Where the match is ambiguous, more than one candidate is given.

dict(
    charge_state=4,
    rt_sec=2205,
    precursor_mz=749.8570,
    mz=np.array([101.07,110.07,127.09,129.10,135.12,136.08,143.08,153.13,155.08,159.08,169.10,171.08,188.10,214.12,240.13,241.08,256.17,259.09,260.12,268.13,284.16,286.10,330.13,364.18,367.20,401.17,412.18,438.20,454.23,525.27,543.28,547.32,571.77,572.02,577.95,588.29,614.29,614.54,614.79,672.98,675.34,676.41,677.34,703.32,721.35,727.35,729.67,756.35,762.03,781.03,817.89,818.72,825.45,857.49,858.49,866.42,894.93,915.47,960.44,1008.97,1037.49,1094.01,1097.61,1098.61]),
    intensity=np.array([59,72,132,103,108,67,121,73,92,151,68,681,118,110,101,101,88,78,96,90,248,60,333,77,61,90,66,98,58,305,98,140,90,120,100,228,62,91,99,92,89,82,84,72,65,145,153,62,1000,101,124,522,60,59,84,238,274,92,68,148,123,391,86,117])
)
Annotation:
588.29: y6
703.32: y7 +D
675.34: y13++
817.89: y16++ +P[Oxidation]GD
866.42: y17++ +P
577.95: y17+++
894.93: y18++ +G
960.44: y19++ +M
1008.97: y20++ +P
672.98: y20+++
1037.49: y21++ +G
1094.01: y22++ +P[Oxidation]
729.67: y22+++
762.03: y23+++ +P
781.03: y24+++ +G
818.72: y25+++ +P[Oxidation]
159.08: b2 +TG
260.12: b3 +T
543.28: b6 +P[Oxidation]GL
412.18: b5-H2O
525.27: b6-H2O
127.09: GP-CO internal
143.08: P[Oxidation]G-CO internal
155.08: GP internal
171.08: P[Oxidation]G internal
268.13: P[Oxidation]GP internal
284.16: P[Oxidation]GL internal
286.10: P[Oxidation]GD internal
438.20: P[Oxidation]GPP[Oxidation]G internal
454.23: P[Oxidation]GLP[Oxidation]G internal
Rank 1: TGTP[Oxidation]GLP[Oxidation]GPP[Oxidation]GPMGPP[Oxidation]GDRGFTGKDGAMGPR (65%); else other (35%)
Precursor neutral mass: 2995.399 Da

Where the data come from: Derived from Mus musculus. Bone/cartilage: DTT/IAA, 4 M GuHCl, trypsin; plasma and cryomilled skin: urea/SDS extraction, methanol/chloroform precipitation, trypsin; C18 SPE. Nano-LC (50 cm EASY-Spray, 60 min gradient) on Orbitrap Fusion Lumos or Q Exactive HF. The sample: treatment: pulsed SILAC heavy lysine diet. The protease here was trypsin. Fragment ions were generated by HCD.